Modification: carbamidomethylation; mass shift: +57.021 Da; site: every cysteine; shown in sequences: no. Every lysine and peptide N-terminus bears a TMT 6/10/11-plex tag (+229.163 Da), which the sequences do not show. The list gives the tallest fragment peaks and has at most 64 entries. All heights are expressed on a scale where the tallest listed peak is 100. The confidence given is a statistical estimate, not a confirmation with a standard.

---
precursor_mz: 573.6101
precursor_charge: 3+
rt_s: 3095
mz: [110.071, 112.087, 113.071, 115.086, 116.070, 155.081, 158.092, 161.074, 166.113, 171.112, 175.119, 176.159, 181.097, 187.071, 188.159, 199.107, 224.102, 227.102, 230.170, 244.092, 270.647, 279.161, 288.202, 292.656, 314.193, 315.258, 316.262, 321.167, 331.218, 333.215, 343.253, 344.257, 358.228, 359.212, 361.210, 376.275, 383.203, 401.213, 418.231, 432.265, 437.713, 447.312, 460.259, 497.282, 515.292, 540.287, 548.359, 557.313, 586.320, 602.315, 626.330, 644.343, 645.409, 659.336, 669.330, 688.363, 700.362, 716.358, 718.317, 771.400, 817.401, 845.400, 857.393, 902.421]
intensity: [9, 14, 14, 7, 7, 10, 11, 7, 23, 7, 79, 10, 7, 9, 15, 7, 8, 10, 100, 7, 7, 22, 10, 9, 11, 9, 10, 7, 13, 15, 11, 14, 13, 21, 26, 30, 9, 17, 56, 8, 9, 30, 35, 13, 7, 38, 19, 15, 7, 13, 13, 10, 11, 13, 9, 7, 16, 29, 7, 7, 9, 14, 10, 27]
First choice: MGPSGGEGMEPERR
Match probability: 0.99
Molecular formula: C66[13C]4H116N21[15N]O24S2 | Theoretical neutral mass: 1717.8079 Da | Precursor mass error: +0.3 ppm | Matched intensity: 63% | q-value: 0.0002 | Source protein: LIM and SH3 domain protein 1 (LASP1, Q14847) | Position in protein: 131-144 | Protein's organism: Homo sapiens | Measured neutral mass: 1717.808 Da
Ion assignments:
* 175.119 = y1
* 331.218 = y2
* 166.113 = y2²⁺
* 460.259 = y3
* 557.313 = y4
* 279.161 = y4²⁺
* 817.401 = y6
* 437.713 = y7²⁺
* 361.210 = b1
* 418.231 = b2
* 602.315 = b4
* 659.336 = b5
* 716.358 = b6
* 845.400 = b7
* 902.421 = b8
* 158.092 = y1-NH3
* 314.193 = y2-NH3
* 540.287 = y4-NH3
* 270.647 = y4-NH3²⁺
* 669.330 = y5-NH3
* 857.393 = y7-NH3
* 333.215 = a1
* 688.363 = a6
* 155.081 = int GP
* 187.071 = int GE
* 199.107 = int EP-CO
* 227.102 = int EP
* 244.092 = int GGE
* 383.203 = int PER
* 112.087 = imm R-NH3
* 230.170 = cleaved tag

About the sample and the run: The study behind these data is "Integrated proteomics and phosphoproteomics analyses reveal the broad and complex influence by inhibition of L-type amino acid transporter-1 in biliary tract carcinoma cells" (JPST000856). Sample source (organism): Homo sapiens. Recorded for this sample: strain: KKU-100; material: biliary tract cancer cells; extract: whole proteome. Cleaved with trypsin. Data were collected on Q Exactive.